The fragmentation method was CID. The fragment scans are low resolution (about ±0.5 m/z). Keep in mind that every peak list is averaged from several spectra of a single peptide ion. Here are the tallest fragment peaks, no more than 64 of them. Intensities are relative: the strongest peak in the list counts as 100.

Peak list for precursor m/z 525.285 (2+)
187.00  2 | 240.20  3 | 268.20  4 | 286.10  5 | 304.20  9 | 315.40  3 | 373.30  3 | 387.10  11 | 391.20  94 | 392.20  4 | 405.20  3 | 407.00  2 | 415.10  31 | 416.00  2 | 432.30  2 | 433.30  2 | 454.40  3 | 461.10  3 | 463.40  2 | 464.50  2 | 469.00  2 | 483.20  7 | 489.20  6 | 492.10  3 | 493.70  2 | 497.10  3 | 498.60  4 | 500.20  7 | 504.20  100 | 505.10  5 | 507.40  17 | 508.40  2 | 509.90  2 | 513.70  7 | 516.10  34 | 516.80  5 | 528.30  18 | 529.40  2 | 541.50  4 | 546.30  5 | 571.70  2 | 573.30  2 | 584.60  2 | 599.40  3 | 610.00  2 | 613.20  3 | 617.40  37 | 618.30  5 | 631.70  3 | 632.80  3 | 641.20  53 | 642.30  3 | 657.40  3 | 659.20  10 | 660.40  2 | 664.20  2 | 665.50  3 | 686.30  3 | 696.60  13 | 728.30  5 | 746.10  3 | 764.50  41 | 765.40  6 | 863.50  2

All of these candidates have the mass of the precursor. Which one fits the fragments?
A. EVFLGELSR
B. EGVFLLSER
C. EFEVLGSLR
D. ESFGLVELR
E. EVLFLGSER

Final answer: B, EGVFLLSER.

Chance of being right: 99%
Peak assignments: [(268.20, "b(3)-H2O"), (286.10, "b(3)"), (304.20, "y(2)"), (391.20, "y(3)"), (392.20, "y(3) iso1"), (405.20, "a(4)"), (432.30, "y(7)++"), (504.20, "y(4)"), (505.10, "y(4) iso1"), (516.10, "parent-H2O++"), (528.30, "b(5)-H2O"), (529.40, "b(5)-H2O iso1"), (546.30, "b(5)"), (599.40, "y(5)-H2O"), (617.40, "y(5)"), (618.30, "y(5) iso1"), (659.20, "b(6)"), (764.50, "y(6)"), (765.40, "y(6) iso1"), (863.50, "y(7)")]